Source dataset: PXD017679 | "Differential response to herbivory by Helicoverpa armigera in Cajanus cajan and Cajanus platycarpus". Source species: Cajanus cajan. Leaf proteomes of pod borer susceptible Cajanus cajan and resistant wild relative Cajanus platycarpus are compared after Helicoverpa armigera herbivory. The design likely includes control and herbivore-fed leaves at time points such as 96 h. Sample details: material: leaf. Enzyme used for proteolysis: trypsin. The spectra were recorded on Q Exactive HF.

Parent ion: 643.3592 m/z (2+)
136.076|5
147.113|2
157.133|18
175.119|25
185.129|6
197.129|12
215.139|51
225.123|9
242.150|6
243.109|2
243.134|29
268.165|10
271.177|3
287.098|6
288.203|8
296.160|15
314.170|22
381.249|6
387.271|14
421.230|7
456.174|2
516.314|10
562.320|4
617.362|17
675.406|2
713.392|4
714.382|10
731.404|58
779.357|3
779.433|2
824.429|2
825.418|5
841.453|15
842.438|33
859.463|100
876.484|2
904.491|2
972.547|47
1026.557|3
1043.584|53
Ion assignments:
| m/z | ion |
|---|---|
| 175.119 | y1 +R |
| 288.203 | y2 +L |
| 387.271 | y3 +V |
| 516.314 | y4 +E |
| 617.362 | y5 +T |
| 731.404 | y6 +N |
| 859.463 | y7 +Q |
| 972.547 | y8 +I |
| 1043.584 | y9 +A |
| 243.134 | b2 +EL |
| 314.170 | b3 +A |
| 271.177 | y2-NH3 |
| 713.392 | y6-H2O |
| 714.382 | y6-NH3 |
| 841.453 | y7-H2O |
| 842.438 | y7-NH3 |
| 421.230 | y7-H2O++ |
| 1026.557 | y9-NH3 |
| 225.123 | b2-H2O |
| 296.160 | b3-H2O |
| 215.139 | a2 |
| 157.133 | internal LA-CO |
| 185.129 | internal LA |
| 242.150 | internal IQ |
| 243.109 | internal QN |
Suggested sequence: ELAIQNTEVLR
Confidence: 99%
Chemical formula: C55H96N16O19; Theoretical neutral mass: 1284.7038 Da; Intensity explained: 89%; Backbone bonds with an ion: 9 of 10; Protein: RNA helicase (KK1_038376, A0A151RCB2); Location: 162-172; Species: Cajanus cajan; Measured neutral mass: 1284.704 Da